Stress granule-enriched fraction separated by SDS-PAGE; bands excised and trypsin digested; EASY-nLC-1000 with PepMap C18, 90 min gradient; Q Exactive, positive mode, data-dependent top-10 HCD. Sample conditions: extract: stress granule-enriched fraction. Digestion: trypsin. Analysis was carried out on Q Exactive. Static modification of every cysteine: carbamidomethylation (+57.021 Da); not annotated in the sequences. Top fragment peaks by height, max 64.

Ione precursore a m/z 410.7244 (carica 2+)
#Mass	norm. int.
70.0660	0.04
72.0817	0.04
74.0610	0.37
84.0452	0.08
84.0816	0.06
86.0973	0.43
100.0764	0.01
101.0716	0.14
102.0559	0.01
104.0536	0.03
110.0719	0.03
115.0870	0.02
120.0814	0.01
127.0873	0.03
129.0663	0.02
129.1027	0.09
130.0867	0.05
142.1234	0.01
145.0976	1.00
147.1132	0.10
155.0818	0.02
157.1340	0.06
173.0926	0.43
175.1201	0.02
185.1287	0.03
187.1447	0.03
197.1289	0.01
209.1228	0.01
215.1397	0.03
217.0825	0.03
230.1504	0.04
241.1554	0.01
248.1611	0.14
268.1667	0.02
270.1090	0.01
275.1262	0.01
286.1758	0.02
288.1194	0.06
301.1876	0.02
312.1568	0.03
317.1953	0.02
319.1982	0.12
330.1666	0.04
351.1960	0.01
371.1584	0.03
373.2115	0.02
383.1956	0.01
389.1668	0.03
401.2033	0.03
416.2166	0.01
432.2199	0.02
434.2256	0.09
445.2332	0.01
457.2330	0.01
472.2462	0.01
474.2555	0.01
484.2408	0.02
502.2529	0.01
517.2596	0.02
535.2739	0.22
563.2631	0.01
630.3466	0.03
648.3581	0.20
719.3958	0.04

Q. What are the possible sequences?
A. TALTDATK
ID confidence: 0.99

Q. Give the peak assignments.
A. a2 at 145.0976; b2 at 173.0926; immonium L/I at 86.0973; a1 at 74.0610; y5 at 535.2739; y6 at 648.3581; y2 at 248.1611; y3 at 319.1982; y1 at 147.1132; y1-H2O at 129.1027; y4 at 434.2256; internal AL-CO at 157.1340; internal TDA at 288.1194; immonium K-NH3 at 84.0816; y1-NH3 at 130.0867; internal LTD at 330.1666; y2-H2O at 230.1504; y7 at 719.3958; internal ALTD at 401.2033; internal LT at 215.1397; internal AL at 185.1287; internal TD at 217.0825; internal LT-CO at 187.1447; internal TDAT at 389.1668; y6-H2O at 630.3466; internal LTD-H2O at 312.1568; b5-H2O at 484.2408; b2-H2O at 155.0818; y5-H2O at 517.2596; b3 at 286.1758; y3-H2O at 301.1876; b3-H2O at 268.1667; y7-H2O++ at 351.1960; b5 at 502.2529; a5 at 474.2555; y4-H2O at 416.2166; internal LT-H2O at 197.1289; internal TDA-H2O at 270.1090

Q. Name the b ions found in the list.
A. b2, b3 and b5.

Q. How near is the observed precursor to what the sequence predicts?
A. We calculate m/z 410.7242, so the error is +0.5 ppm.

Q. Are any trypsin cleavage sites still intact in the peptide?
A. The peptide contains none.